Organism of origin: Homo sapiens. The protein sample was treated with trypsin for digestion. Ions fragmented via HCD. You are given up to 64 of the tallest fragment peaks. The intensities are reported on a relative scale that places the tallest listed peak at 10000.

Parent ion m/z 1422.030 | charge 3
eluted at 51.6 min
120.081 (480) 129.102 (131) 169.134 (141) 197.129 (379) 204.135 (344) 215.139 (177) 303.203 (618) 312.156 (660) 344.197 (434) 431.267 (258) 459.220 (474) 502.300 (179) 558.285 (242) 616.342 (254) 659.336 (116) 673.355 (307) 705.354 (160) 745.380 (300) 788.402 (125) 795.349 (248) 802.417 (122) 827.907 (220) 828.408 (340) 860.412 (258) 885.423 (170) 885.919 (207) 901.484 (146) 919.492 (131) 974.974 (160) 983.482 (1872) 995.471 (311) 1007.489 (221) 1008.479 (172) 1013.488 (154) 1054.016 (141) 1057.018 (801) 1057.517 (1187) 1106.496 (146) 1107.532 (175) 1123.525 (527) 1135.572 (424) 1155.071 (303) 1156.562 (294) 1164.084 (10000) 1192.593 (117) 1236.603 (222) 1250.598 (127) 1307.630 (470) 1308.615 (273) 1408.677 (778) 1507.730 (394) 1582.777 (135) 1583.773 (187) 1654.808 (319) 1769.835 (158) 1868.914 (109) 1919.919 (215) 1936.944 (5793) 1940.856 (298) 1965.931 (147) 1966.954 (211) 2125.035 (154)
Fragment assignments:
mz,ion
795.349,y7
995.471,y9
1123.525,y11
1236.603,y12
1164.084,b21^2
129.102,y1-18
1106.496,y11-17
1919.919,y18-18
1155.071,b21-18^2
120.081,imm F
Interpretation: NMLDKVNEMIIGGGMAYTFLKVLN(deam)NMEIGASLFDEEGAK 20%; alternatively NMLDKVNEMIIGGGMAYTFLKVLNN(deam)MEIGASLFDEEGAK 20%; alternatively NMLDKVNEMIIGGGMAYTFLKVLNNMEIGASLFDEEGAK as its M+1 isotope 5%; alternatively NMLDKVN(deam)EMIIGGGMAYTFLKVLNNMEIGASLFDEEGAK 5%
Measured neutral mass: 4263.068 Da